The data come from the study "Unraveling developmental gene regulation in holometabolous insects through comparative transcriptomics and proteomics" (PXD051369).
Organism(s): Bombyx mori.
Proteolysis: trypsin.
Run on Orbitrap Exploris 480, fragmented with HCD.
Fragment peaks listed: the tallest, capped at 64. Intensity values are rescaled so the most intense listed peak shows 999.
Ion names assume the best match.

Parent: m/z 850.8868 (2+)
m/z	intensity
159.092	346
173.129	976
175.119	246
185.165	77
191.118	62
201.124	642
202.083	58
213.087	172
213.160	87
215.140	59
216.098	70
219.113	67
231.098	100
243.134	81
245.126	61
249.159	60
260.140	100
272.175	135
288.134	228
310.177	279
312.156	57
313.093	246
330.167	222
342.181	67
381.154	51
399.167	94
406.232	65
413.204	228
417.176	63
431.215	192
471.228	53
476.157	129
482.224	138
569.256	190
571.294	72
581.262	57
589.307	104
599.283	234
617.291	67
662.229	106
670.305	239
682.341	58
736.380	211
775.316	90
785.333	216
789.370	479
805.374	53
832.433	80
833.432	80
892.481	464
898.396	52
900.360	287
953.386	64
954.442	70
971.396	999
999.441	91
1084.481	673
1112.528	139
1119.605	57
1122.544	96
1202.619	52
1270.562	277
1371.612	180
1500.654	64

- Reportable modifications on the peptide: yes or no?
  None.

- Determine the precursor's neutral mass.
  1699.759 Da, obtained as 2 × (m/z − 1.00728).

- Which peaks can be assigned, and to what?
  310.177 = y2 +YK; 482.224 = y4 +GD; 569.256 = y5 +S; 670.305 = y6 +T; 785.333 = y7 +D; 900.360 = y8 +D; 971.396 = y9 +A; 1084.481 = y10 +I; 1270.562 = y11 +W; 1371.612 = y12 +T; 1500.654 = y13 +E; 201.124 = b2 +SL; 330.167 = b3 +E; 431.215 = b4 +T; 617.291 = b5 +W; 953.386 = y9-H2O; 312.156 = b3-H2O; 413.204 = b4-H2O; 599.283 = b5-H2O; 173.129 = a2; 213.087 = ET-H2O internal; 215.140 = LE-CO internal; 231.098 = ET internal; 243.134 = LE internal; 260.140 = TW-CO internal; 288.134 = TW internal; 399.167 = ETW-H2O internal; 417.176 = ETW internal; 159.092 = imm W

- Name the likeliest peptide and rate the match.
  SLETWIADDTSGDYK
Chance of being right: 0.99
Alternative assignments: -

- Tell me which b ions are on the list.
  b2, b3, b4 and b5.

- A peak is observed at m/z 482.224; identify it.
  m/z 482.224, ion y4, the last 4 residues (GDYK), charge 1+.

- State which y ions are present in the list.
  y2, y4, y5, y6, y7, y8, y9, y10, y11, y12 and y13.

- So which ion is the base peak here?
  At m/z 971.396 the ion is y9, which denotes the last 9 residues (ADDTSGDYK), charge 1+.